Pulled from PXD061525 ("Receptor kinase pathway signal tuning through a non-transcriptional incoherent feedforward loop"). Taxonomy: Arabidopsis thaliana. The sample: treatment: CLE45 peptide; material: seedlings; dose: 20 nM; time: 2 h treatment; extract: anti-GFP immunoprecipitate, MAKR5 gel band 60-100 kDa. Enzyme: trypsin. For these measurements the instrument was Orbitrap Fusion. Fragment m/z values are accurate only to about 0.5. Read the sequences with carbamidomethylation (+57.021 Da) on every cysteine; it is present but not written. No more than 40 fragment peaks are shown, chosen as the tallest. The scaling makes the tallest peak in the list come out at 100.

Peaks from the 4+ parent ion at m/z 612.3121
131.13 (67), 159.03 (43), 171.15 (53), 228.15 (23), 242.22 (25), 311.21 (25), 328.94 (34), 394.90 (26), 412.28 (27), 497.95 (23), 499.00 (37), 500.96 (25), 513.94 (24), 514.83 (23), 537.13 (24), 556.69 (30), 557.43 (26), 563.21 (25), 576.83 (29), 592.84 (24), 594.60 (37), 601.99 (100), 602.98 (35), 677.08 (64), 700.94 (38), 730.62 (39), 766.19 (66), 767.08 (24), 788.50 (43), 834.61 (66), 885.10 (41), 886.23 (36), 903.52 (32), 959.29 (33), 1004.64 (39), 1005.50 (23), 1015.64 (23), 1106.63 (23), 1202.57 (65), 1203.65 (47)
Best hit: ASSTALFTHAGVTPTTDDQIREK, probability 99%
Molecular formula: C104H168N30O38 | Monoisotopic mass: 2445.2136 Da | Intensity explained: 61% | Bonds covered: 11 of 22 | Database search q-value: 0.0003 | Order not fixed by the main ion series: A1-S2, S3-T4, L6-F7, G11-T13, P14-T15, D18-K23
Explained peaks:
mz,ion
788.50,y6
394.90,y6++
903.52,y7
1004.64,y8
1202.57,y10
601.99,y10++
730.62,y13++
766.19,y14++
834.61,y15++
556.69,y15+++
885.10,y16++
677.08,y18+++
700.94,y19+++
159.03,b2
228.15,b3-H2O
513.94,b11-H2O++
563.21,b12-H2O++
131.13,a2
1005.50,y8 isotope
1203.65,y10 isotope